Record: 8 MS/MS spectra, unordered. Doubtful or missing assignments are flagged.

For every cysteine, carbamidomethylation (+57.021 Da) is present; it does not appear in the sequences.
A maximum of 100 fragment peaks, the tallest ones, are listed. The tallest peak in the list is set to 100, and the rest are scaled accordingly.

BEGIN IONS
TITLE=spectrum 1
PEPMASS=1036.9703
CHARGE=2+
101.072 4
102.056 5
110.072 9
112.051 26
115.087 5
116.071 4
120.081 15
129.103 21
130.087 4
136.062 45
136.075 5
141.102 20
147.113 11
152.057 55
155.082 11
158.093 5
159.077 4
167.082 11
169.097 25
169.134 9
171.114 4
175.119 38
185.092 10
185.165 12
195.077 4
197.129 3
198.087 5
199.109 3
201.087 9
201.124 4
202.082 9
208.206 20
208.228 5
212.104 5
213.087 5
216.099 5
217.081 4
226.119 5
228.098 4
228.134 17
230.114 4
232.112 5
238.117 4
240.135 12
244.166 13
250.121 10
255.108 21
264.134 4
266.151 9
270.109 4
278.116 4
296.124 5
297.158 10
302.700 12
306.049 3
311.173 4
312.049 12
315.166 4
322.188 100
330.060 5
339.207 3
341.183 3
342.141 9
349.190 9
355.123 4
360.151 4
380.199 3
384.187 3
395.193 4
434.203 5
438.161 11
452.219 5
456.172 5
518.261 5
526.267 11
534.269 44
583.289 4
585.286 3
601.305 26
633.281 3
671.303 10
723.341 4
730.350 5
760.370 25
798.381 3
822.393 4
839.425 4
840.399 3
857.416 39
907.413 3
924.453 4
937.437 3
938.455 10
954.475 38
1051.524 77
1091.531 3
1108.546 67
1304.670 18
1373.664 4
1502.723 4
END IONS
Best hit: LNSSAES[Phospho]PVGPPPPEPDFR (0.90) or LNSS[Phospho]AESPVGPPPPEPDFR (0.05)
Too few site-determining ions to place the modification firmly.
Matched peaks (first sequence): 102.056 [immonium E], 120.081 [immonium F], 155.082 [internal GP], 158.093 [y1-NH3], 159.077 [internal SA], 169.134 [internal PV-CO], 175.119 [y1], 185.092 [internal PD-CO], 197.129 [internal PV], 201.087 [internal AE], 202.082 [internal NS], 213.087 [internal PD], 228.134 [b2], 297.158 [b3-H2O], 315.166 [b3], 322.188 [y2], 349.190 [internal GPPP], 360.151 [internal PDF], 384.187 [b4-H2O], 518.261 [internal PPPPE], 526.267 [y9^2+], 534.269 [y4], 633.281 [internal PPPEPD], 671.303 [b7-H3PO4], 760.370 [y6], 840.399 [y7-NH3], 857.416 [y7], 924.453 [b10-H3PO4], 937.437 [y8-NH3], 954.475 [y8], 1051.524 [y9], 1091.531 [y10-NH3], 1108.546 [y10], 1304.670 [y12], 1502.723 [y14-H3PO4]

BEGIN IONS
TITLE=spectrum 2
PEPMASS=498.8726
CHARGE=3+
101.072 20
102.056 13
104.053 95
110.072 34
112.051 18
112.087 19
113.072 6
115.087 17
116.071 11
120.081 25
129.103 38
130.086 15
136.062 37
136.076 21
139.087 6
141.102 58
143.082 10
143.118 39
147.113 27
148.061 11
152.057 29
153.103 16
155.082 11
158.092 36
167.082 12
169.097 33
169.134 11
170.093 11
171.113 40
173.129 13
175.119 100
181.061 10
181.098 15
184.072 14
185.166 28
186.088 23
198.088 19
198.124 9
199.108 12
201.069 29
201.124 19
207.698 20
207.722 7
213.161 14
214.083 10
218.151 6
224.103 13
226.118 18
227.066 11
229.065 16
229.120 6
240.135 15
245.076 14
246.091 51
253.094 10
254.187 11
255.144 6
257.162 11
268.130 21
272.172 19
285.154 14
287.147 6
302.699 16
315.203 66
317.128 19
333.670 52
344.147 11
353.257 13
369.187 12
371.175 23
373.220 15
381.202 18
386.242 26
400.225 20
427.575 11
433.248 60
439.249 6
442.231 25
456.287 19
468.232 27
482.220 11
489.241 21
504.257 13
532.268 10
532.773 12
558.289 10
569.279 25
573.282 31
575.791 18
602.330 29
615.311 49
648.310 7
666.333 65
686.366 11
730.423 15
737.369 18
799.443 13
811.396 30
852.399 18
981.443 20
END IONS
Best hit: MNAVEDAPTSHS[Phospho]R (0.60) or MNAVEDAPTS[Phospho]HSR (0.35) or MNAVEDAPT[Phospho]SHSR (0.05)
Too few site-determining ions to place the modification firmly.
Matched peaks (first sequence): 102.056 [immonium E], 104.053 [immonium M], 110.072 [immonium H], 112.087 [immonium R-NH3], 158.092 [y1-NH3], 175.119 [y1], 229.065 [b2-NH3], 246.091 [b2], 285.154 [y5-H3PO4^2+], 317.128 [b3], 333.670 [y6-H3PO4^2+], 344.147 [internal VED], 369.187 [y7-H3PO4^2+], 381.202 [y3-H3PO4], 468.232 [y4-H3PO4], 569.279 [y5-H3PO4], 666.333 [y6-H3PO4], 737.369 [y7-H3PO4], 852.399 [y8-H3PO4], 981.443 [y9-H3PO4]

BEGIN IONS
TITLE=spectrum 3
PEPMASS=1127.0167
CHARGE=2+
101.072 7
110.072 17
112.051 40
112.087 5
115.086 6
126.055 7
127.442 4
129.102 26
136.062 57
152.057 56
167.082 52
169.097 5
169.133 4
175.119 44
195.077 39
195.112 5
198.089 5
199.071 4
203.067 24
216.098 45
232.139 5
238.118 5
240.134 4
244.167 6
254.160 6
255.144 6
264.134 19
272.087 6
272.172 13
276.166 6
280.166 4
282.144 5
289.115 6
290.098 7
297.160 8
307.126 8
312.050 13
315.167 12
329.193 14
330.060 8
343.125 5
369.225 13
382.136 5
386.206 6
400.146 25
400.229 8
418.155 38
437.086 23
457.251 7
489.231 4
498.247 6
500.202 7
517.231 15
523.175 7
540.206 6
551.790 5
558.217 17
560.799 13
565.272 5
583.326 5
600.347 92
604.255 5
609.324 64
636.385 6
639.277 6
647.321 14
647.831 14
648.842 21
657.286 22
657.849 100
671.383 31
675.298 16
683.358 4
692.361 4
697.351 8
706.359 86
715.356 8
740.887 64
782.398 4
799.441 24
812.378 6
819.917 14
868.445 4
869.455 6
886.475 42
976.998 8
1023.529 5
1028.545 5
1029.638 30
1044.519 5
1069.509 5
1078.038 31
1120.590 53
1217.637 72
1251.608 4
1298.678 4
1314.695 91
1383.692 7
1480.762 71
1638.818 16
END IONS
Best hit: SDSQVSAPS[Phospho]PPPHSQAPGGLTR (0.99)
Matched peaks: 101.072 [immonium Q], 110.072 [immonium H], 112.087 [immonium R-NH3], 169.097 [internal AP], 175.119 [y1], 195.112 [internal PP], 198.089 [internal SQ-H2O], 203.067 [b2], 216.098 [internal SQ], 272.087 [b3-H2O], 276.166 [y2], 290.098 [b3], 297.160 [internal QAP], 315.167 [internal SQV], 386.206 [internal QVSA], 400.146 [b4-H2O], 418.155 [b4], 489.231 [a5], 500.202 [b5-NH3], 517.231 [b5], 551.790 [y11-H2O^2+], 560.799 [y11^2+], 583.326 [y6-NH3], 600.347 [y6], 604.255 [b6], 609.324 [y12^2+], 648.842 [y13-H2O^2+], 657.286 [b7-H2O], 657.849 [y13^2+], 671.383 [y7], 675.298 [b7], 692.361 [y14-H3PO4^2+], 740.887 [y15-H3PO4^2+], 799.441 [y8], 819.917 [y17-H3PO4^2+], 869.455 [y9-NH3], 886.475 [y9], 976.998 [y20-H3PO4^2+], 1023.529 [y10], 1078.038 [precursor-H3PO4^2+], 1120.590 [y11], 1217.637 [y12], 1314.695 [y13], 1480.762 [y15-H3PO4], 1638.818 [y17-H3PO4]

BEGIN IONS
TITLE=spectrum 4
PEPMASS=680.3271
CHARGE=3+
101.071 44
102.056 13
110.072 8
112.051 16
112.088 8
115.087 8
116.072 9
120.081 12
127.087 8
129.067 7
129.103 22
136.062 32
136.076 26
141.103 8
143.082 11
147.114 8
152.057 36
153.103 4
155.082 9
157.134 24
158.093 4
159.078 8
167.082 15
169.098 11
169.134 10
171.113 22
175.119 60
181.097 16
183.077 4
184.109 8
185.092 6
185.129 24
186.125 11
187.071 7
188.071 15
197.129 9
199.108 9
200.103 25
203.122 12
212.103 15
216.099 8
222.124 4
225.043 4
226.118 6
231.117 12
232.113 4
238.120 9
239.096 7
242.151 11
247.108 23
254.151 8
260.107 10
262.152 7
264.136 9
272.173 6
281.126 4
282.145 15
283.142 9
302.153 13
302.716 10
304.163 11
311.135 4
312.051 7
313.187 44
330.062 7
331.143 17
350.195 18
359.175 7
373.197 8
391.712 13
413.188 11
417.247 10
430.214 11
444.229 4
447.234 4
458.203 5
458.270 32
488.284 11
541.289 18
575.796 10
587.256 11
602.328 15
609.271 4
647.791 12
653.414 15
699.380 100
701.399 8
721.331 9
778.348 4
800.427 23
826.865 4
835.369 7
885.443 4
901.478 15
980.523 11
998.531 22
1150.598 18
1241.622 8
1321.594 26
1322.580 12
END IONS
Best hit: unidentified

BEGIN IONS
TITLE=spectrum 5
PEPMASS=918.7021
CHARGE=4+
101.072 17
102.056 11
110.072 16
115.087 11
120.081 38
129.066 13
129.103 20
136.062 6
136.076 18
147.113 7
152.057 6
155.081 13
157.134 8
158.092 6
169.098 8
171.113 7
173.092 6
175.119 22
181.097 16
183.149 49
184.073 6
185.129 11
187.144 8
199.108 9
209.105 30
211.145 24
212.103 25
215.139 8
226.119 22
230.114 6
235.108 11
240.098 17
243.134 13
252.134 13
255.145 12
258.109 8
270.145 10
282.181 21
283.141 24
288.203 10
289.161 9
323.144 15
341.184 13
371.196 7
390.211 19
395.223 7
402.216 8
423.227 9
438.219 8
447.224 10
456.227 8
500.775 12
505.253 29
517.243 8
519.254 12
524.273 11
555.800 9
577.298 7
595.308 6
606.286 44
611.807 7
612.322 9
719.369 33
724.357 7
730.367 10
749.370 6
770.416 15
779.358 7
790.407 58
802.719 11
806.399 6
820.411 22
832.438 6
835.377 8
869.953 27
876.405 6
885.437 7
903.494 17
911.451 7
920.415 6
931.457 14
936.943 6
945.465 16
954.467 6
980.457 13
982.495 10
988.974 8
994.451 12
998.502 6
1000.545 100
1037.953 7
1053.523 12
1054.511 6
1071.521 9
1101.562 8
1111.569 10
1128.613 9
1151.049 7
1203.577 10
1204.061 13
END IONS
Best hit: unassigned

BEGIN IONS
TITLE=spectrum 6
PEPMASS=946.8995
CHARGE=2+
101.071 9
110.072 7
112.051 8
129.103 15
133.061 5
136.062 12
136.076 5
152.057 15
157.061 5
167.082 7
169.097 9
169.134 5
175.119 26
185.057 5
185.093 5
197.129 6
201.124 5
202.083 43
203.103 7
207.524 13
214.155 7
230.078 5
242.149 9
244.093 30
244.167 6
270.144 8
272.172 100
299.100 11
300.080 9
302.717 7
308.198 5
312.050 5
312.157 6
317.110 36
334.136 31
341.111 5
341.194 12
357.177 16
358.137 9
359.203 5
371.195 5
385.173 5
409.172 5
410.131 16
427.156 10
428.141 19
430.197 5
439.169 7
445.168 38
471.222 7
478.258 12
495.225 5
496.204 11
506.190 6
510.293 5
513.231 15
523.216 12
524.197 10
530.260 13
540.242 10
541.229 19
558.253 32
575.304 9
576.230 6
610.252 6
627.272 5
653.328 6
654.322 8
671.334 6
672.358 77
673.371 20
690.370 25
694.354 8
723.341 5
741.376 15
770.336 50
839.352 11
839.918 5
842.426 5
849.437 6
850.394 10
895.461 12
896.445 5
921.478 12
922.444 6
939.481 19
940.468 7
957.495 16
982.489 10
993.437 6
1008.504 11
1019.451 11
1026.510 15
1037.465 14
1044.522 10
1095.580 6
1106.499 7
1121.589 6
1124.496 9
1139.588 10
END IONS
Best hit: SNDQLLSPTS[Phospho]PPHS[Phospho]PR (0.70) or SNDQLLS[Phospho]PTSPPHS[Phospho]PR (0.25)
Too few site-determining ions to place the modification firmly.
Matched peaks (first sequence): 101.071 [immonium Q], 110.072 [immonium H], 167.082 [internal SP-H2O], 175.119 [y1], 185.057 [b2-NH3], 185.093 [internal SP], 201.124 [internal LS], 202.083 [b2], 214.155 [internal QL-CO], 230.078 [internal ND], 242.149 [internal QL], 244.093 [internal DQ], 272.172 [y2], 299.100 [b3-H2O], 300.080 [b3-NH3], 317.110 [b3], 341.194 [y3-H3PO4], 357.177 [internal DQL], 358.137 [internal NDQ], 427.156 [b4-H2O], 428.141 [b4-NH3], 439.169 [y3], 445.168 [b4], 471.222 [internal NDQL], 530.260 [a5], 540.242 [b5-H2O], 541.229 [b5-NH3], 558.253 [b5], 575.304 [y5-H3PO4], 576.230 [y4], 653.328 [b6-H2O], 671.334 [b6], 672.358 [y6-H3PO4], 673.371 [y6-H3PO4 M+1], 770.336 [y6], 839.352 [y7-H3PO4], 1037.465 [y9-H3PO4], 1124.496 [y10-H3PO4]

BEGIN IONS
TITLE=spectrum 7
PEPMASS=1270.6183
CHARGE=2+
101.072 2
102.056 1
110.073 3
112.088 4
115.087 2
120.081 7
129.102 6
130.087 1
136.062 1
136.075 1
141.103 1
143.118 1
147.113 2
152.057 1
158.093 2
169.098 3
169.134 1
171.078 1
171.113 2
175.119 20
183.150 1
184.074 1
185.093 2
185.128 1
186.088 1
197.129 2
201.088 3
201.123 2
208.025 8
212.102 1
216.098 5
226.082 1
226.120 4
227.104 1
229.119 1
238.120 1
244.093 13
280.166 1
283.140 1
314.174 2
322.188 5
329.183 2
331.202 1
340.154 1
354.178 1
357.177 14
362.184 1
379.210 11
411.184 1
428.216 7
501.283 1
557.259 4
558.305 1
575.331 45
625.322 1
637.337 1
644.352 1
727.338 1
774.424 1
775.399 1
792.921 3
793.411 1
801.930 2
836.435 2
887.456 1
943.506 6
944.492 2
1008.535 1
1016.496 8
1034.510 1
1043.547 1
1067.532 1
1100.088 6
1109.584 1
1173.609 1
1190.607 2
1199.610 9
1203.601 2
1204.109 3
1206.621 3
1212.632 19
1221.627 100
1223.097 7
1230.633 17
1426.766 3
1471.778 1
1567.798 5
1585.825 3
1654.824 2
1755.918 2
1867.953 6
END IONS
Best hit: NELAELTSPTLTRPGSMS[Phospho]PVGFR (0.70) or NELAELTSPTLT[Phospho]RPGSMSPVGFR (0.10) or NELAELTS[Phospho]PTLTRPGSMSPVGFR (0.05) or NELAELTSPTLTRPGS[Phospho]MSPVGFR (0.05)
Too few site-determining ions to place the modification firmly.
Matched peaks (first sequence): 102.056 [immonium E], 112.088 [immonium R-NH3], 120.081 [immonium F], 158.093 [y1-NH3], 169.134 [internal PV-CO], 175.119 [y1], 185.093 [internal SP], 185.128 [internal LA], 197.129 [internal PV], 201.088 [internal AE], 216.098 [a2], 226.082 [b2-H2O], 244.093 [b2], 314.174 [internal ELA], 322.188 [y2], 329.183 [a3], 340.154 [b3-NH3], 357.177 [b3], 362.184 [y3-NH3], 379.210 [y3], 411.184 [b4-NH3], 428.216 [b4], 557.259 [b5], 558.305 [y5-NH3], 575.331 [y5], 644.352 [y6-H3PO4], 775.399 [y7-H3PO4], 792.921 [y15-H3PO4^2+], 793.411 [y15-H3PO4^2+ M+1], 836.435 [y16-H3PO4^2+], 943.506 [y18-H3PO4^2+], 1016.496 [y10-H3PO4], 1043.547 [y20-H3PO4^2+], 1100.088 [y21-H3PO4^2+], 1221.627 [precursor-H3PO4^2+], 1426.766 [b13]

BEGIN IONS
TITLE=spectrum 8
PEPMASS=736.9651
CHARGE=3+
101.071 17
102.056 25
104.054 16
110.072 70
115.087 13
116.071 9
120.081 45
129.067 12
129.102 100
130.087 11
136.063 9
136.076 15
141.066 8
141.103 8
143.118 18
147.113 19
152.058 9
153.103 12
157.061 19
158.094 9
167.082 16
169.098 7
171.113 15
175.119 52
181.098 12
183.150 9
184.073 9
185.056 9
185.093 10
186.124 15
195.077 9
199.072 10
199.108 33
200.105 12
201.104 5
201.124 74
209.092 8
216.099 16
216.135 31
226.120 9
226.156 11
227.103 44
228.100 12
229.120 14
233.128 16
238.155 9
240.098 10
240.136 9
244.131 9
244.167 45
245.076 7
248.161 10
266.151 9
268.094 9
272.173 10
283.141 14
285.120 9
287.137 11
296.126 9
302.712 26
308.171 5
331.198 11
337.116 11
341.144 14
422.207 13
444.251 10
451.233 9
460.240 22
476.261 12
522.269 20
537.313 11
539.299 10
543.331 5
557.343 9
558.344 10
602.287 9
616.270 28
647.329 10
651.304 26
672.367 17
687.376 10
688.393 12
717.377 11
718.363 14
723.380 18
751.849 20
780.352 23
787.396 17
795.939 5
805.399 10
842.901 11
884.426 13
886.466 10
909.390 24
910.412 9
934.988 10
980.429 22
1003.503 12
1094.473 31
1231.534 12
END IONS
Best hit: AS[Phospho]STS[Phospho]LTGLHNAEEEAFER (0.55) or ASS[Phospho]TS[Phospho]LTGLHNAEEEAFER (0.20) or ASST[Phospho]S[Phospho]LTGLHNAEEEAFER (0.05) or AS[Phospho]ST[Phospho]SLTGLHNAEEEAFER (0.05)
Too few site-determining ions to place the modification firmly.
Matched peaks (first sequence): 102.056 [immonium E], 110.072 [immonium H], 120.081 [immonium F], 141.066 [b2-H3PO4], 158.094 [y1-NH3], 175.119 [y1], 226.120 [y3^2+], 228.100 [b3-H3PO4], 287.137 [y2-NH3], 308.171 [internal GLH], 451.233 [y3], 522.269 [y4], 616.270 [y10^2+], 651.304 [y5], 751.849 [y13^2+], 780.352 [y6], 842.901 [y15-H3PO4^2+], 909.390 [y7], 980.429 [y8], 1094.473 [y9], 1231.534 [y10]

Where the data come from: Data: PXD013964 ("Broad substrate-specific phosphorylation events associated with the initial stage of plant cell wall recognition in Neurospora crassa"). The sample was taken from Neurospora crassa. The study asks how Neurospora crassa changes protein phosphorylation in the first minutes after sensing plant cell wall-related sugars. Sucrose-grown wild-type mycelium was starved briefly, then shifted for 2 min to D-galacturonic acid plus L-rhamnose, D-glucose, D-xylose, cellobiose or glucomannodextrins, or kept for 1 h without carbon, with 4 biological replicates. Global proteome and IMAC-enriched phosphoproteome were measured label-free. Instrument of acquisition: Q Exactive.